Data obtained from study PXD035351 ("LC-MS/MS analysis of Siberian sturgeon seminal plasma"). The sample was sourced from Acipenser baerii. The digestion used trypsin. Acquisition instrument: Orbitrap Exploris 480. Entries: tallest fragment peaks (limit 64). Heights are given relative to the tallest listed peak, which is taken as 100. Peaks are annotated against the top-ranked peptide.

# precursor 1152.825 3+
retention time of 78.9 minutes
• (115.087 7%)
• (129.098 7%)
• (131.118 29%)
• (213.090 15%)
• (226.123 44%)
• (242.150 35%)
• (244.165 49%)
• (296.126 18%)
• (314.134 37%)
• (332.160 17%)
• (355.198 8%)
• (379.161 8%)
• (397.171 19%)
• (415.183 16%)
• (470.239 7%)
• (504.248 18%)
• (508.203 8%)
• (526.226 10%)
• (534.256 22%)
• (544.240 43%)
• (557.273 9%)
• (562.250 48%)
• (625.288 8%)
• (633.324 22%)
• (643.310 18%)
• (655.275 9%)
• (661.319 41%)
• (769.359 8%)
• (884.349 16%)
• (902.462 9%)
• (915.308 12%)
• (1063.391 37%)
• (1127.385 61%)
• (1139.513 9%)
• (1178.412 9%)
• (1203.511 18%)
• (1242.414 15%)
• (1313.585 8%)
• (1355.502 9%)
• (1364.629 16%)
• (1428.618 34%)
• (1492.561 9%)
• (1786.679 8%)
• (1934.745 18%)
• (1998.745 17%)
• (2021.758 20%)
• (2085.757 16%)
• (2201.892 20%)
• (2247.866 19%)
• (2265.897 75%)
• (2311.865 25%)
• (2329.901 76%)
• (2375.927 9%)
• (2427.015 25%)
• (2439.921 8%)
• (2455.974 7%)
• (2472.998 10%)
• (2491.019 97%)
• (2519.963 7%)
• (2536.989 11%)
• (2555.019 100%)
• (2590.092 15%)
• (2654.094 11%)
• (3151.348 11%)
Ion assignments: 242.150 (b2), 244.165 (y2), 296.126 (int. PDT-H2O), 314.134 (int. PDT), 332.160 (int. PFS), 355.198 (y3-H2O), 415.183 (int. PDTT), 470.239 (int. PQPF), 504.248 (y4), 544.240 (int. PFSPD), 557.273 (int. PQPFS), 562.250 (int. PDTTF), 661.319 (int. PDTTFV), 902.462 (b8), 915.308 (y7), 1063.391 (y9-CH4SO), 1127.385 (y9), 1178.412 (y10-CH4SO), 1242.414 (y10), 1355.502 (y11), 1492.561 (y12), 1786.679 (y14), 1934.745 (y16-CH4SO), 1998.745 (y16), 2085.757 (y17), 2265.897 (y19-CH4SO), 2311.865 (y19-H2O), 2329.901 (y19), 2439.921 (y20-H2O), 2491.019 (y21-CH4SO), 2536.989 (y21-H2O), 2555.019 (y21), 2590.092 (y22-CH4SO), 2654.094 (y22)
Top candidate: IQPDTTFVPQPFSPDM[Oxidation]FHLDPDM[Oxidation]C[Methylthio]DMEPK [35%]
Observed mass: 3455.453 Da